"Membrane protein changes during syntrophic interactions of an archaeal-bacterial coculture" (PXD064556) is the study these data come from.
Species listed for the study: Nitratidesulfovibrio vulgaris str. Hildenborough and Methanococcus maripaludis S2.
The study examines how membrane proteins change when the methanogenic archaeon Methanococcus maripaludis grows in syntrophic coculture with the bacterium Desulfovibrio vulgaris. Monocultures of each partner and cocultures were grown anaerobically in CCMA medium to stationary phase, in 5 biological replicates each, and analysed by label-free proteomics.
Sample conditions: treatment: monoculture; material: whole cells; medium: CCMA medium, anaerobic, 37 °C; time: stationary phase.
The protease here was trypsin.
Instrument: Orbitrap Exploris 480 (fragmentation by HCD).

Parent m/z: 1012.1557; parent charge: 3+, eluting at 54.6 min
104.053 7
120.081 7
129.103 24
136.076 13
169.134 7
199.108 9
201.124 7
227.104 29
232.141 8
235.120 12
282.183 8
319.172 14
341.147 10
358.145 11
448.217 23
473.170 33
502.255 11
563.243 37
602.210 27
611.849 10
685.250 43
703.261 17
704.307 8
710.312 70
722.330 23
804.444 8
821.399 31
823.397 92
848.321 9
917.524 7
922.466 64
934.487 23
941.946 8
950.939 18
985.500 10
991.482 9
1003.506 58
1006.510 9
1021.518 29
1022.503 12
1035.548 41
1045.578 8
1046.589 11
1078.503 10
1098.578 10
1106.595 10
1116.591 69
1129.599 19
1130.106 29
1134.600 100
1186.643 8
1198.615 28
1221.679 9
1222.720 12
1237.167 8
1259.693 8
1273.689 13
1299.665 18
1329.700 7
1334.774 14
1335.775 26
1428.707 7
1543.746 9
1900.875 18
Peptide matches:
  HPAGLMDVLSIPEMDETYLVLFDESGR, probability 0.99
Chemical formula: C134H208N32O44S2
Calculated mass: 3033.4464 Da
Error: -0.4 ppm
Intensity explained: 71%
Cleavages seen: 18 of 26
Source protein: Small ribosomal subunit protein eS4 (rps4e, P62428)
Protein positions: 83-109
Precursor neutral mass: 3033.445 Da
Marked peaks: imm. M (104.053), imm. F (120.081), imm. Y (136.076), internal-PE-CO (199.108), internal-LS (201.124), internal-PE (227.104), y2 (232.141), b2 (235.120), y3 (319.172), internal-PEM (358.145), y4 (448.217), internal-PEMD (473.170), b10-H2O 2+ (502.255), y5 (563.243), internal-PEMDE (602.210), internal-PEMDET (703.261), y6 (710.312), b7 (722.330), b8 (821.399), y7 (823.397), y8 (922.466), b9 (934.487), y16 2+ (950.939), b10-H2O (1003.506), b10 (1021.518), y9 (1035.548), b11-H2O (1116.591), b11 (1134.600), y10 (1198.615), y11 (1299.665), y12 (1428.707), y13 (1543.746), y16 (1900.875)